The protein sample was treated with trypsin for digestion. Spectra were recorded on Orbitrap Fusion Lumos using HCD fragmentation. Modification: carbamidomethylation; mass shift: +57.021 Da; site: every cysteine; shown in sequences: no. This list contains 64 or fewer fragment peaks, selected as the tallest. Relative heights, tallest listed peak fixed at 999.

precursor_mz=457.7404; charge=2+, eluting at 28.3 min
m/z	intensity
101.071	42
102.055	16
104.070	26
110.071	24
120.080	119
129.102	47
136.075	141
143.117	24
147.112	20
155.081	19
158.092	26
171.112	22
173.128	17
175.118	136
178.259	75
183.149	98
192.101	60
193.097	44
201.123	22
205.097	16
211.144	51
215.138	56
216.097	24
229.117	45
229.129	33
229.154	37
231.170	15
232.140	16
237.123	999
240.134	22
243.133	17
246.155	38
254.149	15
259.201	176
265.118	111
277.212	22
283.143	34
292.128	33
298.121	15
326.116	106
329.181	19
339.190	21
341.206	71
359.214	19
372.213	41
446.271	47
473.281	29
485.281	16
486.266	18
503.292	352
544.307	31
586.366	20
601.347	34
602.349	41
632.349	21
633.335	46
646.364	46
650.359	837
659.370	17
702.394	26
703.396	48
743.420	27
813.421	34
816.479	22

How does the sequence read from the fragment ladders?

Precursor at m/z 457.7404 and 2+, hence neutral mass 913.466 Da.

y ions, from the C-terminus, starting at water plus a proton (19.018):
y1 175.118: +156.100 = R
y2 246.155: +71.037 = A
y4 446.271: +200.116 = possibly L/I + S, or T + V
y5 503.292: +57.021 = G
y6 650.359: +147.067 = F
y7 813.421: +163.062 = Y
From the last y ion to the intact peptide (MH+): 101.05 = T

What the steps support is TYFG(200.116 Da)AR; they leave the rest open.

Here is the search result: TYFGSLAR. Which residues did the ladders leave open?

200.116 Da is SL, whose residues add up to 200.116.
The whole peptide comes to 913.466 Da, against 913.466 measured.

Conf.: 99%
Matched peaks: [(175.118, "y1"), (246.155, "y2"), (446.271, "y4"), (503.292, "y5"), (650.359, "y6"), (813.421, "y7"), (265.118, "b2"), (158.092, "y1-NH3"), (229.129, "y2-NH3"), (485.281, "y5-H2O"), (486.266, "y5-NH3"), (632.349, "y6-H2O"), (633.335, "y6-NH3"), (237.123, "a2"), (173.128, "internal SL-CO"), (201.123, "internal SL"), (205.097, "internal FG"), (292.128, "internal FGS"), (329.181, "internal GSLA"), (120.080, "imm F"), (136.075, "imm Y")]